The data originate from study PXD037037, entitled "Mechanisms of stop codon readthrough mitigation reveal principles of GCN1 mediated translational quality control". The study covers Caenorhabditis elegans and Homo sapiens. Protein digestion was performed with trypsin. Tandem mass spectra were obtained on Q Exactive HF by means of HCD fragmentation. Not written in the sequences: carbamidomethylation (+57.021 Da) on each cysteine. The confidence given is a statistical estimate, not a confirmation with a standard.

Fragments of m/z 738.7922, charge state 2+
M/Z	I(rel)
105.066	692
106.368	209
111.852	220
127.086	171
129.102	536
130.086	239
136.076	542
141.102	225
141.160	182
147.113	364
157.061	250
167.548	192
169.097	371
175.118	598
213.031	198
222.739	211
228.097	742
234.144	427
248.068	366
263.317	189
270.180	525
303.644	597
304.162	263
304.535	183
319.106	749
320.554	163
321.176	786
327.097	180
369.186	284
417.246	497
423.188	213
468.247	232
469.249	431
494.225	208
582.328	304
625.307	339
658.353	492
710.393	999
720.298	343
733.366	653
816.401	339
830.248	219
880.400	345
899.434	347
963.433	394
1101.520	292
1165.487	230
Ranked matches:
1) SCAM(ox)MM(ox)GCVIER [low]
2) SCAMM(ox)M(ox)GCVIER [low]
Localization is not certain.
Measured neutral mass: 1475.570 Da
Peak annotations under the best match:
y1	175.118
b2	248.068
y2	304.162
b3	319.106
y3	417.246
y6	733.366
y7-CH4SO	816.401
y7	880.400